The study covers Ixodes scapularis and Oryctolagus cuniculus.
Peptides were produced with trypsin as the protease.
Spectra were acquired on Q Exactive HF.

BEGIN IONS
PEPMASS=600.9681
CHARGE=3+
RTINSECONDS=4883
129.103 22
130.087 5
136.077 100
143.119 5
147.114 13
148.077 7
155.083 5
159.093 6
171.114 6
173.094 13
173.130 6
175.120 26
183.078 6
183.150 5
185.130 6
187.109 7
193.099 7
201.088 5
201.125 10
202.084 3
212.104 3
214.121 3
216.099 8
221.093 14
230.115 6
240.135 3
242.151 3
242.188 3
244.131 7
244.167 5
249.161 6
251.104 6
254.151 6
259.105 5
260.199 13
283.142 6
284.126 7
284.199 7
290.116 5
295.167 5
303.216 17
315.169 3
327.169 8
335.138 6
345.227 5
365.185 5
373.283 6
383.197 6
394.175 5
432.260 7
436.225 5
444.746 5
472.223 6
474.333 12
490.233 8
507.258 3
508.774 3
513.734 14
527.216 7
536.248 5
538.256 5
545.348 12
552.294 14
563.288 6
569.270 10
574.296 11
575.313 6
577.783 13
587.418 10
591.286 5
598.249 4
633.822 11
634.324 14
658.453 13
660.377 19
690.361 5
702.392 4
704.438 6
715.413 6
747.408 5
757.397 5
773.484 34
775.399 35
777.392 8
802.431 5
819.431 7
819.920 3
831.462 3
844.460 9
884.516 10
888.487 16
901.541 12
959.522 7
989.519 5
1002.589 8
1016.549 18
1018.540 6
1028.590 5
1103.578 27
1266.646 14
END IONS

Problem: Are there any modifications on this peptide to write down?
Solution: Modifications to report: none.

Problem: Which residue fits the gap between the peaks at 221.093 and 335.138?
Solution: Observed 114.045, residue mass 114.043, matched to asparagine (N).

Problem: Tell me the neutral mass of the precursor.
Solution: Multiplying (m/z − 1.00728) by 3 gives a neutral mass of 1799.882 Da.

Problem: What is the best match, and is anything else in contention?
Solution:
1. YGNSLYSGAIDDIEKR | confident, 99%

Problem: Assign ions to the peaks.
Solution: 136.077 -> imm Y | 175.120 -> y1 | 193.099 -> a2 | 216.099 -> int SGA | 221.093 -> b2 | 242.151 -> int GAI | 259.105 -> int GNS | 303.216 -> y2 | 315.169 -> int NSL | 335.138 -> b3 | 432.260 -> y3 | 444.746 -> y7(2+) | 508.774 -> y9(2+) | 545.348 -> y4 | 552.294 -> y10(2+) | 633.822 -> y11(2+) | 634.324 -> y11(2+) iso1 | 660.377 -> y5 | 690.361 -> y12(2+) | 757.397 -> y6-H2O | 775.399 -> y6 | 888.487 -> y7 | 959.522 -> y8 | 1016.549 -> y9 | 1103.578 -> y10 | 1266.646 -> y11
Likely interfering peptide: EATQDALTILK (2+), giving 147.114 -> y1 | 201.088 -> b2 | 260.199 -> y2 | 373.283 -> y3 | 474.333 -> y4 | 587.418 -> y5 | 658.453 -> y6 | 773.484 -> y7 | 901.541 -> y8 | 1002.589 -> y9